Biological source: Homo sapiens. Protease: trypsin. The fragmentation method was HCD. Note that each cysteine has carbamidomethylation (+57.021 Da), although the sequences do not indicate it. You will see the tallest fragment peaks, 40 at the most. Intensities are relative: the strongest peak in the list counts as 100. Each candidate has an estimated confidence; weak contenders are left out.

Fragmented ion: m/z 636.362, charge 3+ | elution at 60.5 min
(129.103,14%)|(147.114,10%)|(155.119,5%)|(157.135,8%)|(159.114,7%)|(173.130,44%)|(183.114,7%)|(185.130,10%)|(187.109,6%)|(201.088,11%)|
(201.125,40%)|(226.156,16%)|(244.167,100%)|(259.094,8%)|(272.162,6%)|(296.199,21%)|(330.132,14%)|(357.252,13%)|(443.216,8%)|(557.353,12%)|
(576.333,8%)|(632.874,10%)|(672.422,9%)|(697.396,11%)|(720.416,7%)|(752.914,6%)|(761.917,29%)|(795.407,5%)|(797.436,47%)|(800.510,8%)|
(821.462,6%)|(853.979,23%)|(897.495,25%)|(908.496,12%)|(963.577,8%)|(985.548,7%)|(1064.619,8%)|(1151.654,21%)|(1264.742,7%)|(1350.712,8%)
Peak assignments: 147.114 y1; 244.167 y2; 357.252 y3; 672.422 y6; 800.510 y7; 963.577 y8; 1064.619 y9; 1151.654 y10; 576.333 y10 2+; 1264.742 y11; 632.874 y11 2+; 697.396 y12 2+; 761.917 y13 2+; 797.436 y14 2+; 853.979 y15 2+; 897.495 y16 2+; 201.125 b2; 129.103 y1-H2O; 226.156 y2-H2O; 752.914 y13-H2O 2+; 183.114 b2-H2O; 296.199 b3-H2O; 173.130 a2; 157.135 internal LA-CO; 185.130 internal LA; 201.088 internal AE; 259.094 internal EE; 272.162 internal SLA; 330.132 internal AEE; 443.216 internal LAEE
Candidates:
#1 LSLAEELSTYKAMLLPK 99%
Mods: none | Monoisotopic mass: 1906.0485 Da | Share of listed intensity explained: 88% | Source protein: Syncoilin (SYNC, Q9H7C4) | Organism: Homo sapiens | Measured neutral mass: 1906.064 Da | Residues the ladder does not order: A12-L14